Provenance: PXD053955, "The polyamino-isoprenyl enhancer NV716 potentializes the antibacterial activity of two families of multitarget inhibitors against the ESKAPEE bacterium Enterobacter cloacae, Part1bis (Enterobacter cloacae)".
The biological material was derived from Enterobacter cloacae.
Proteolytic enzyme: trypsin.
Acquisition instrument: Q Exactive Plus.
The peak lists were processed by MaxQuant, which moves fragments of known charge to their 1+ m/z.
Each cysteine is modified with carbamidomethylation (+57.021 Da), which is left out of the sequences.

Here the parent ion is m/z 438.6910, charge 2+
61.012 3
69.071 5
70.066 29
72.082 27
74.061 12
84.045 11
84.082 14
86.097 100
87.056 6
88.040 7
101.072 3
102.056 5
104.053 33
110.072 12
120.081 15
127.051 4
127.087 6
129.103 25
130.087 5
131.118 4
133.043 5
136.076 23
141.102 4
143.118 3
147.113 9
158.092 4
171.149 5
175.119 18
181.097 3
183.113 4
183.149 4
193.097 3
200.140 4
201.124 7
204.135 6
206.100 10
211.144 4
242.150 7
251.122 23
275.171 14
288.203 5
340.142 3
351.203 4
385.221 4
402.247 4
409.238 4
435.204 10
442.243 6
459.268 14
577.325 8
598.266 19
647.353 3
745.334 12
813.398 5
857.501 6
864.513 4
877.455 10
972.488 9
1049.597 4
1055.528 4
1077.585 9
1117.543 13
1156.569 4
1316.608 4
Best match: MFYCAGK 99%
Modifications: only the fixed ones; Molecular formula: C39H57N9O10S2; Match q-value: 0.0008
Assignments:
61.012 3 ?
69.071 5 ?
70.066 29 ?
72.082 27 ?
74.061 12 ?
84.045 11 ?
84.082 14 Imm-K-NH3
86.097 100 ?
87.056 6 ?
88.040 7 ?
101.072 3 ?
102.056 5 ?
104.053 33 Imm-M
110.072 12 ?
120.081 15 Imm-F
127.051 4 ?
127.087 6 ?
129.103 25 y1-H2O
130.087 5 y1-NH3
131.118 4 ?
133.043 5 Imm-C(cam)
136.076 23 Imm-Y
141.102 4 ?
143.118 3 ?
147.113 9 y1
158.092 4 ?
171.149 5 ?
175.119 18 ?
181.097 3 ?
183.113 4 ?
183.149 4 ?
193.097 3 ?
200.140 4 ?
201.124 7 ?
204.135 6 y2
206.100 10 ?
211.144 4 ?
242.150 7 ?
251.122 23 a2
275.171 14 y3
288.203 5 ?
340.142 3 ?
351.203 4 ?
385.221 4 ?
402.247 4 ?
409.238 4 ?
435.204 10 y4
442.243 6 ?
459.268 14 ?
577.325 8 ?
598.266 19 y5
647.353 3 ?
745.334 12 y6
813.398 5 ?
857.501 6 ?
864.513 4 ?
877.455 10 ?
972.488 9 ?
1049.597 4 ?
1055.528 4 ?
1077.585 9 ?
1117.543 13 ?
1156.569 4 ?
1316.608 4 ?